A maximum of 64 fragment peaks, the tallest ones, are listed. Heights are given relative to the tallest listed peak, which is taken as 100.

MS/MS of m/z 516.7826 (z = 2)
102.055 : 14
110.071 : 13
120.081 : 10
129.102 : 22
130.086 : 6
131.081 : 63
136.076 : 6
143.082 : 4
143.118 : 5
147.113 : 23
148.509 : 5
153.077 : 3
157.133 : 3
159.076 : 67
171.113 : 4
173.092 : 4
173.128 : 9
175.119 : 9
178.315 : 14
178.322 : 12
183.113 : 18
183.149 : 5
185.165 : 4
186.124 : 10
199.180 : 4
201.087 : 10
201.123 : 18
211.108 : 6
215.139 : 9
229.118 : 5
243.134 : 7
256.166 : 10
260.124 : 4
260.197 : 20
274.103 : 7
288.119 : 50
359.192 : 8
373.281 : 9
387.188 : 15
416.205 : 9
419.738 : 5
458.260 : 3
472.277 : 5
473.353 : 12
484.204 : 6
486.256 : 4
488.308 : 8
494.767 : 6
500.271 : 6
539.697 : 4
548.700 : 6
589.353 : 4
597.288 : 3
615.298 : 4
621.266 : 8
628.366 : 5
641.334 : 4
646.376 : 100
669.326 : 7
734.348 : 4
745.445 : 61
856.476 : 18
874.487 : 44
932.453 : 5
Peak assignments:
m/z 147.113: y1
m/z 260.197: y2
m/z 373.281: y3
m/z 488.308: y4
m/z 589.353: y5
m/z 646.376: y6
m/z 745.445: y7
m/z 874.487: y8
m/z 159.076: b2
m/z 288.119: b3
m/z 387.188: b4
m/z 129.102: y1-18
m/z 130.086: y1-17
m/z 628.366: y6-18
m/z 856.476: y8-18
m/z 131.081: a2
m/z 260.124: a3
m/z 359.192: a4
m/z 173.092: AE-28 internal
m/z 201.087: AE internal
m/z 201.123: EV-28 internal
m/z 211.108: EV-18 internal
m/z 229.118: EV internal
m/z 274.103: GTD internal
m/z 102.055: imm E
Sequences that fit:
* SAEVGTDILK - confident
Modifications: none
Formula: C44H77N11O17
Calculated mass: 1031.5499 Da
Share of listed intensity explained: 69%
Bonds covered: 8 of 9
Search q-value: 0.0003
Precursor neutral mass: 1031.551 Da
Order taken from the database: S1-A2

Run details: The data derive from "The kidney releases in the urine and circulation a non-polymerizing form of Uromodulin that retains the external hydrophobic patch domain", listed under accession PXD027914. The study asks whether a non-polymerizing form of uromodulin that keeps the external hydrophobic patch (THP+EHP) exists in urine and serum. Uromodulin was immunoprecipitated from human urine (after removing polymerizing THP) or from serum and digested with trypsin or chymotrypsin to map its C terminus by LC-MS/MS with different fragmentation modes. Sample conditions: organism: Homo sapiens; method: Orbitrap Fusion Lumos, trypsin digest, EThcD. The proteins were cleaved with trypsin. Acquired with HCD fragmentation.